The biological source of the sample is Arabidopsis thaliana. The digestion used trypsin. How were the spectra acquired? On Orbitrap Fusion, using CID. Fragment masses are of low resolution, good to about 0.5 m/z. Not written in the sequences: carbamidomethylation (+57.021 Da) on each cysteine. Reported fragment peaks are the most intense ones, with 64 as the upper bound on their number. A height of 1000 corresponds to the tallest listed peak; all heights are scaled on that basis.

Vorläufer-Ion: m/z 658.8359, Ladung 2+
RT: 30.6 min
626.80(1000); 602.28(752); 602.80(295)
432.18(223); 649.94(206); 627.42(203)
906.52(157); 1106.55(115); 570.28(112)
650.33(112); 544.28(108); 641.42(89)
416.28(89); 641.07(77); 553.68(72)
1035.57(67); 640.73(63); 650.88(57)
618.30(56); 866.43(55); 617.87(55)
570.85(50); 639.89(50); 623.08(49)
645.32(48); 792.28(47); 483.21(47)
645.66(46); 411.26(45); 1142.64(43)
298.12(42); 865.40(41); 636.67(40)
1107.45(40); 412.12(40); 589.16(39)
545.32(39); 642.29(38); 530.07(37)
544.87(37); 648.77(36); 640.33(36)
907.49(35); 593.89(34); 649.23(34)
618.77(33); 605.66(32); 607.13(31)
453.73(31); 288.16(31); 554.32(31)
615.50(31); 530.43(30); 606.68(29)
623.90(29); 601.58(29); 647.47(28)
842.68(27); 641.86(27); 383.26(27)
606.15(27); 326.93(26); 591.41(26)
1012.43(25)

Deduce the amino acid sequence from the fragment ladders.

Neutral precursor mass: 1315.657 Da, from m/z 658.8359 at charge 2+.

y ladder, read from the C-terminal end, beginning with water plus a proton (19.018):
y2 288.16: +269.14 = possibly L/I + R
y3 416.28: +128.12 = K/Q
y4 544.28: +128.00 = K/Q
y5 645.32: +101.04 = T
y6 792.28: +146.96 = a gap consistent with F, or M(+15.99)
y7 906.52: +114.24 = N
y8 1035.57: +129.05 = E
y9 1106.55: +70.98 = A
Remainder from the last y ion to MH+: 210.11 = possibly L/I + P

b ladder from the N-terminus, baseline proton = 1.007:
b(n) 411.26: +410.25 = a gap (residues unknown)
b(n) 1142.64: +731.38 = a gap (residues unknown)
Gap from the last b ion to MH+ - H2O: 156.01 = R

Between the cleavages of b 1142.64 and y 288.16, by the precursor mass: 113.13 = L/I

These singly charged ions give only part of the sequence: [gap 210.11]AEN[gap 146.96]T(K/Q)(K/Q)LR. Any L could be I.

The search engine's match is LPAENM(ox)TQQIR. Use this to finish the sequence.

LP accounts for the 210.11 gap (calc. 210.137).
M(ox) accounts for the 146.96 gap (calc. 147.035).
The peptide's calculated mass is 1315.655 Da.

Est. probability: 99%
Peak identities: 602.28 y10^2+, 649.94 precursor-H2O^2+, 627.42 y5-H2O, 906.52 y7, 1106.55 y9, 544.28 y4, 416.28 y3, 1035.57 y8, 645.32 y5, 792.28 y6, 411.26 b4, 1142.64 b10, 1107.45 y9 iso1, 907.49 y7 iso1, 288.16 y2, 383.26 a4, 1012.43 b9-NH3